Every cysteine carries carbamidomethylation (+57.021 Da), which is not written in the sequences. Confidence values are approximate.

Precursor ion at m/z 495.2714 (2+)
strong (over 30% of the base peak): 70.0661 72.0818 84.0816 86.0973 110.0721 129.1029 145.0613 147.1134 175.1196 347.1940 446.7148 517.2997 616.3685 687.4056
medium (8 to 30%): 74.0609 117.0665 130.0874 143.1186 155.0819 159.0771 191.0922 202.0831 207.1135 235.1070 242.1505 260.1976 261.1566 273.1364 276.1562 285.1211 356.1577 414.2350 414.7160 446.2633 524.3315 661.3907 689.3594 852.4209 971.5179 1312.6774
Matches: {"SGGTAVAVAEK": "strong, 90%"}
Molecular formula: C41H72N12O16; Explained intensity: 54%; Bond coverage: 9 of 10; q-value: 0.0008; Source protein: Threonine synthase (thrC1, A0ABY3YSP5); Position in protein: 332-342; Taxon: Streptomyces rimosus; Measured neutral mass: 988.528 Da; Residues the ladder does not order: S1-G2
Peak annotations:
| m/z | ion |
|---|---|
| 72.0818 | imm(V) |
| 74.0609 | imm(T) |
| 84.0816 | imm(K-NH3) |
| 117.0665 | a2+ |
| 129.1029 | y1-H2O+ |
| 130.0874 | y1-NH3+ |
| 145.0613 | b2+ |
| 147.1134 | y1+ |
| 159.0771 | internal GT |
| 202.0831 | b3+ |
| 242.1505 | internal AVA |
| 276.1562 | y2+ |
| 285.1211 | b4-H2O+ |
| 347.1940 | y3+ |
| 356.1577 | b5-H2O+ |
| 414.2350 | y9-H2O++ |
| 446.2633 | y4+ |
| 517.2997 | y5+ |
| 616.3685 | y6+ |
| 687.4056 | y7+ |

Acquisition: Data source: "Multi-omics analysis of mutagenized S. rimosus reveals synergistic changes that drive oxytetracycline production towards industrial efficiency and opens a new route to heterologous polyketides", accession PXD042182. The sample under study is from Streptomyces rimosus subsp. rimosus. Recorded for this sample: material: cells. The peptides come from proteins digested with trypsin. The mass spectrometer used for acquisition was Q Exactive HF. Where isotope peaks gave a fragment's charge, it was converted to its singly charged m/z.